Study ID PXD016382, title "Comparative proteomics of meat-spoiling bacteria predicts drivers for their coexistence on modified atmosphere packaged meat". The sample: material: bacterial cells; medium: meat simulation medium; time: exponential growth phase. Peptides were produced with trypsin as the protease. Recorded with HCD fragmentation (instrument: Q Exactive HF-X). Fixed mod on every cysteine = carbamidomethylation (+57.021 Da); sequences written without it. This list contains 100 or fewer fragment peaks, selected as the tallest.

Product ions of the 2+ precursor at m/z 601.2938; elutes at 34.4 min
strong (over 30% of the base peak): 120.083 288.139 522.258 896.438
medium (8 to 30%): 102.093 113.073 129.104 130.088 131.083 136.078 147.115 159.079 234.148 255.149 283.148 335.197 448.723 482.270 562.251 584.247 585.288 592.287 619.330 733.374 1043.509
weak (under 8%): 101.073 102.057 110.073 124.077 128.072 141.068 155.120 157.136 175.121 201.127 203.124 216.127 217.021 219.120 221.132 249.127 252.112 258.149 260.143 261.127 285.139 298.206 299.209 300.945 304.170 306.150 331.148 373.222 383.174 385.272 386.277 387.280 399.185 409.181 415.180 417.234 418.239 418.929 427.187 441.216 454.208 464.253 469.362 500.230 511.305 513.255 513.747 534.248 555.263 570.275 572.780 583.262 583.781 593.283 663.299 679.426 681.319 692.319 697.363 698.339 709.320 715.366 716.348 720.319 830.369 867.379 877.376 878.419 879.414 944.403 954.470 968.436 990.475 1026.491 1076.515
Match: GTFYNHFTSK
Confidence: 0.99
Monoisotopic mass: 1200.5564 Da
Precursor mass error: +13.9 ppm
Intensity explained: 68%
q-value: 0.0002
From protein: Putative transcriptional regulator (TetR/AcrR family) (BTBSAS_140046, A0A1D2L5Z2)
Organism: Brochothrix thermosphacta
Ion assignments:
- 147.115: y1
- 234.148: y2
- 335.197: y3
- 482.270: y4
- 619.330: y5
- 733.374: y6
- 896.438: y7
- 448.723: y7++
- 1043.509: y8
- 522.258: y8++
- 572.780: y9++
- 159.079: b2
- 306.150: b3
- 583.262: b5
- 720.319: b6
- 968.436: b8
- 129.104: y1-H2O
- 130.088: y1-NH3
- 464.253: y4-H2O
- 715.366: y6-H2O
- 716.348: y6-NH3
- 879.414: y7-NH3
- 1026.491: y8-NH3
- 513.255: y8-H2O++
- 513.747: y8-NH3++
- 141.068: b2-H2O
- 288.139: b3-H2O
- 131.083: a2
- 555.263: a5
- 592.287: precursor-H2O++
- 221.132: int. TF-CO
- 249.127: int. TF
- 252.112: int. NH
- 285.139: int. HF
- 399.185: int. NHF
- 415.180: int. YNH
- 500.230: int. NHFT
- 562.251: int. FYNH
- 110.073: imm(H)
- 120.083: imm(F)
- 136.078: imm(Y)